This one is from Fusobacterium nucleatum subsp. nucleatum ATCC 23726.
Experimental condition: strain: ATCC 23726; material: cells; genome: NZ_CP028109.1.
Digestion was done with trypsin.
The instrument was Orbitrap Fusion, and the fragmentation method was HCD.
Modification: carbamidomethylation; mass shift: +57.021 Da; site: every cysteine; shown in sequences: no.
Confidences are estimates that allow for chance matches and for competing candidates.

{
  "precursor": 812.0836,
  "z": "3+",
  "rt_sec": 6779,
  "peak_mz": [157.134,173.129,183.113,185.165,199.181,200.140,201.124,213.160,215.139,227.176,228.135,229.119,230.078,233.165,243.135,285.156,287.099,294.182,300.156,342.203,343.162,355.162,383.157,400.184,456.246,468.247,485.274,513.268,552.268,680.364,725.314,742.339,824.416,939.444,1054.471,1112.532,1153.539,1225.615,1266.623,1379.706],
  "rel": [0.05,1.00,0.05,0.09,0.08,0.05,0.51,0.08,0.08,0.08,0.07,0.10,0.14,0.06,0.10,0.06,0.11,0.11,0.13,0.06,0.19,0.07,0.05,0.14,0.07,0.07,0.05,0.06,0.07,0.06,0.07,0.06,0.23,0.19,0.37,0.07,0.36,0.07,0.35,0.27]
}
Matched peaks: [(294.182, "y(2) +FK"), (552.268, "y(4) +EE"), (680.364, "y(5) +K"), (824.416, "y(7) +GS"), (939.444, "y(8) +D"), (1054.471, "y(9) +D"), (1153.539, "y(10) +V"), (1266.623, "y(11) +L"), (1379.706, "y(12) +L"), (201.124, "b(2) +SL"), (183.113, "b(2)-H2O"), (173.129, "a(2)"), (185.165, "internal LV-CO"), (199.181, "internal LL-CO"), (200.140, "internal LN-CO"), (213.160, "internal LV"), (227.176, "internal LL"), (228.135, "internal LN"), (229.119, "internal LD"), (230.078, "internal DN"), (285.156, "internal NGL"), (287.099, "internal DNG"), (342.203, "internal LLD"), (343.162, "internal LDN"), (400.184, "internal LDNG"), (456.246, "internal LLDN")]
Peptide candidates:
- SLLDNGLNDILLVDDGSKEEFK (highly likely, 90%)
Theoretical neutral mass: 2433.2275 Da
Share of listed intensity explained: 83%
Bonds covered: 10 of 21
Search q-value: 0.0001
Organism: Fusobacterium nucleatum
Measured neutral mass: 2433.229 Da
Order not fixed by the main ion series: S1-L2, L3-I10, G16-S17, F21-K22